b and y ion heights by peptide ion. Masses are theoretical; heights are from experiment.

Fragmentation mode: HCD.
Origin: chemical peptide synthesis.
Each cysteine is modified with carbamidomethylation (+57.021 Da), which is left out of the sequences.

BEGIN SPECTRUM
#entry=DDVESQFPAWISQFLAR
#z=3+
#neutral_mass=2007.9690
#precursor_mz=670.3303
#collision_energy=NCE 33
 Peak m/z Intensity       Ion
  175.119       222       y1+
  231.061       171       b2+
  246.156        90       y2+
  330.130       149       b3+
  359.240       113       y3+
  459.172        62       b4+
  506.309       223       y4+
  546.204        34       b5+
  594.830        48     y10++
  634.367       159       y5+
  668.364        31     y11++
  674.263        62       b6+
  721.399      1000       y6+
  821.331       132       b7+
  834.483       482       y7+
  989.421        45       b9+
 1020.562       299       y8+
 1091.600       145       y9+
 1175.500        21      b10+
 1188.652       356      y10+
 1335.721        33      y11+
END SPECTRUM

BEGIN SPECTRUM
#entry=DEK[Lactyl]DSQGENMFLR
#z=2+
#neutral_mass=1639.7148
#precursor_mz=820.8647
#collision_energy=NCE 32
 Peak m/z Intensity       Ion
  175.119      1000       y1+
  245.077       232       b2+
  288.203       162       y2+
  435.271       209       y3+
  445.193       530       b3+
  541.258        29      y9++
  560.220        97       b4+
  566.312       120       y4+
  677.267        42     b11++
  680.355       475       y5+
  698.830        71     y11++
  809.397       138       y6+
  832.332        41       b7+
  866.419       692       y7+
  994.477       248       y8+
 1081.510       753       y9+
 1396.653        26      y11+
END SPECTRUM

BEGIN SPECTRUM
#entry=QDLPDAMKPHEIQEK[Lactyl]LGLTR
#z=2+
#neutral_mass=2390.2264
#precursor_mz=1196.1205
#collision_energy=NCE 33
 Peak m/z Intensity       Ion
  175.119       179       y1+
  244.093       278       b2+
  357.177       194       b3+
  446.272       139       y4+
  559.356        99       y5+
  746.910        93     y12++
  759.472       130       y6+
  810.957        60     y13++
  888.515        49       y7+
  911.996        93     y15++
 1016.573       123       y8+
 1018.036        71     y17++
 1129.658       204       y9+
 1258.700       133      y10+
 1395.759       100      y11+
 1492.812      1000      y12+
 1620.907        79      y13+
END SPECTRUM

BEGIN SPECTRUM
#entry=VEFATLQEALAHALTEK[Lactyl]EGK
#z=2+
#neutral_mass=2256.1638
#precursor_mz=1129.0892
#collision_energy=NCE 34
 Peak m/z Intensity       Ion
  147.113       193       y1+
  204.134       335       y2+
  229.118      1000       b2+
  333.177       182       y3+
  376.187       469       b3+
  447.224       193       b4+
  533.293       386       y4+
  548.271       117       b5+
  661.356        99       b6+
  662.336       161       y5+
  763.383       416       y6+
  876.467       292       y7+
  905.981       156     y16++
  918.457       103       b8+
  947.504       533       y8+
 1084.563       712       y9+
 1102.578        92      b10+
 1155.600       523      y10+
 1268.684       293      y11+
 1310.674       111      b12+
 1339.722       472      y12+
 1381.711       113      b13+
 1468.764       351      y13+
 1596.823       233      y14+
 1709.907       135      y15+
 1810.954        74      y16+
END SPECTRUM

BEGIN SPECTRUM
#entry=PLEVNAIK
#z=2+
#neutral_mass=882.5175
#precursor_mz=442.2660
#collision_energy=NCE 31
 Peak m/z Intensity       Ion
  147.113       487       y1+
  211.144       459       b2+
  223.142         1      y4++
  260.197       120       y2+
  331.234        83       y3+
  340.187       209       b3+
  393.740         5      y7++
  439.255        77       b4+
  445.277       104       y4+
  544.345       207       y5+
  553.298        73       b5+
  624.335       234       b6+
  673.388      1000       y6+
  737.419        13       b7+
  786.472       729       y7+
END SPECTRUM

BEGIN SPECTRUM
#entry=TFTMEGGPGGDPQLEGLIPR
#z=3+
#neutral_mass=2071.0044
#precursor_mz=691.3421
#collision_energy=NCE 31
 Peak m/z Intensity       Ion
  175.119      1000       y1+
  249.123       169       b2+
  272.172       539       y2+
  350.171       126       b3+
  385.256       246       y3+
  498.340        44       y4+
  511.803       469      y9++
  555.361       724       y5+
  610.254       202       b5+
  667.276       132       b6+
  684.404       750       y6+
  797.488       459       y7+
 1022.599       309       y9+
 1050.420       118      b11+
 1137.626        48      y10+
 1275.531        92      b13+
 1574.679        82      b16+
END SPECTRUM

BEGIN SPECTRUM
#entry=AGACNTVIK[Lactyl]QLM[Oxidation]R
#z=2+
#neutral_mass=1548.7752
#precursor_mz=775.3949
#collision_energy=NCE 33
 Peak m/z Intensity       Ion
  129.066       236       b2+
  175.119      1000       y1+
  200.103       358       b3+
  322.154       152       y2+
  435.238       218       y3+
  563.297       412       y4+
  763.413       665       y5+
  876.497       608       y6+
  975.566       289       y7+
 1190.656       145       y9+
END SPECTRUM

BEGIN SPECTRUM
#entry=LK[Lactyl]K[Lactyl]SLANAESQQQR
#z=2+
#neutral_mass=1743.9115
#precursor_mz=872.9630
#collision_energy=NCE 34
 Peak m/z Intensity       Ion
  175.119       201       y1+
  314.207       560       b2+
  431.236        52       y3+
  514.324       371       b3+
  601.356        60       b4+
  646.327       286       y5+
  775.369       293       y6+
  846.406       240       y7+
  960.449       500       y8+
 1031.486       631       y9+
 1144.571       339      y10+
 1231.603      1000      y11+
 1431.719       724      y12+
END SPECTRUM

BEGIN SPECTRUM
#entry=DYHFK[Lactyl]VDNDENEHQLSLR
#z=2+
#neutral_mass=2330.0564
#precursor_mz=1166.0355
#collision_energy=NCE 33
 Peak m/z Intensity       Ion
  175.119       160       y1+
  288.203        32       y2+
  375.235       122       y3+
  416.156      1000       b3+
  488.319       107       y4+
  563.225       243       b4+
  616.378       151       y5+
  725.299        28     b11++
  735.334        75     y12++
  753.437       217       y6+
  763.341       305       b5+
  862.409       118       b6+
  882.479        49       y7+
  884.927        21     y14++
  958.461        50     y15++
  977.436        56       b7+
  996.522       107       y8+
 1026.990       104     y16++
 1091.479        24       b8+
 1108.522        47     y17++
 1125.565       188       y9+
 1206.506        38       b9+
 1240.592        91      y10+
 1354.635       270      y11+
 1449.592        43      b11+
 1469.661       376      y12+
 1568.730       306      y13+
 1578.634        20      b12+
 1768.846       208      y14+
 1915.914       124      y15+
END SPECTRUM